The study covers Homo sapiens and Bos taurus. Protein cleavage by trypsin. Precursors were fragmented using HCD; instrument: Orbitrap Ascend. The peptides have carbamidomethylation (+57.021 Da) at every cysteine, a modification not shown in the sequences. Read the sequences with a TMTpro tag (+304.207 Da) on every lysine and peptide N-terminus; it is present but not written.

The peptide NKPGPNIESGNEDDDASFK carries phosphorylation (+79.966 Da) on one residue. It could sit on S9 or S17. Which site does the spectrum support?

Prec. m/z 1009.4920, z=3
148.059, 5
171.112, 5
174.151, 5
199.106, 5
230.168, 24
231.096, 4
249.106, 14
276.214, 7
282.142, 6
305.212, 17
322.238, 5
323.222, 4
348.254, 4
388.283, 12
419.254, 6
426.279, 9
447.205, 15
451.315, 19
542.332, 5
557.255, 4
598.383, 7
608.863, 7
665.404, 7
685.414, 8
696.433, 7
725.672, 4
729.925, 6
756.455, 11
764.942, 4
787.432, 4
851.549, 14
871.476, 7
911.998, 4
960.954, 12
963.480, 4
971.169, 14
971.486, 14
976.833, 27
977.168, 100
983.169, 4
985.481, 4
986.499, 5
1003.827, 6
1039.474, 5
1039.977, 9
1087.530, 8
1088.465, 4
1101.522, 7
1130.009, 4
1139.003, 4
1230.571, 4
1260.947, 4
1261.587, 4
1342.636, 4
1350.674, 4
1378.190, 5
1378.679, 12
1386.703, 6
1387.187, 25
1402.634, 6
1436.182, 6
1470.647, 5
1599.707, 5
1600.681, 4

S9 carries the modification: NKPGPNIES[+79.9663]GNEDDDASFK. The site that agrees with y3 at 685.414, y4 at 756.455 and y5 at 871.476 is S9 and not S17.

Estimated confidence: near certain, 99%
Identified fragments:
ion	m/z
whole tag	305.21
b1	419.25
b2++	426.28
y1	451.32
y2	598.38
b6++	608.86
b7++	665.40
y3	685.41
b8++	729.93
y4	756.46
b2	851.55
y5	871.48
b12++	963.48
parent-H3PO4+++	976.83
y6	986.50
parent-NH3+++	1003.83
y17-H3PO4++	1039.47
y17-H3PO4++ 13C	1039.98
y17++	1088.47
y7	1101.52
y8	1230.57
y11-H3PO4	1470.65
y12-H3PO4	1599.71